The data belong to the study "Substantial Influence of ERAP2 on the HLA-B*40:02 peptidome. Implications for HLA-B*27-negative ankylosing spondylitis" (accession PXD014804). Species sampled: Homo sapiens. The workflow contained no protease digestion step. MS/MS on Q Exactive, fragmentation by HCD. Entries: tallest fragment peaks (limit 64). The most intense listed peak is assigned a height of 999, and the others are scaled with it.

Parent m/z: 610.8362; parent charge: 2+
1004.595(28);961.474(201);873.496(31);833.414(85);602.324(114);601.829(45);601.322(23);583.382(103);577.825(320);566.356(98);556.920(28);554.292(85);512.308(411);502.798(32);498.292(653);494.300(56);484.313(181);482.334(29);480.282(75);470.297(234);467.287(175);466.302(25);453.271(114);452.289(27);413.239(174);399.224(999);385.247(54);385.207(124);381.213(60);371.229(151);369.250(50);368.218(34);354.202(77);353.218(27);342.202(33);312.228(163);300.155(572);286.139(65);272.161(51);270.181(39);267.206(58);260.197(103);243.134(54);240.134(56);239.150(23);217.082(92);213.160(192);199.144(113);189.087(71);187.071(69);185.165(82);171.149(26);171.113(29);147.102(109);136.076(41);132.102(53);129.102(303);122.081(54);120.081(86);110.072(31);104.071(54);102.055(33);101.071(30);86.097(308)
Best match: SEFERALQKL
Reliability: 90%
Alternatives: none
Modified residues: none | Error: +1.4 ppm | Backbone bonds with an ion: 4 of 9 | Taxon: Homo sapiens | Measured neutral mass: 1219.658 Da | Order not shown by the fragments: S1-E2, F3-L7
Ion assignments:
86.097: imm. L/I
101.071: imm. Q
102.055: imm. E
120.081: imm. F
132.102: y1
189.087: a2
217.082: b2
260.197: y2
371.229: y3-NH3
484.313: y4-NH3
502.798: y8^2
601.829: precursor-H2O^2
602.324: precursor-NH3^2
833.414: b7
961.474: b8
1004.595: y8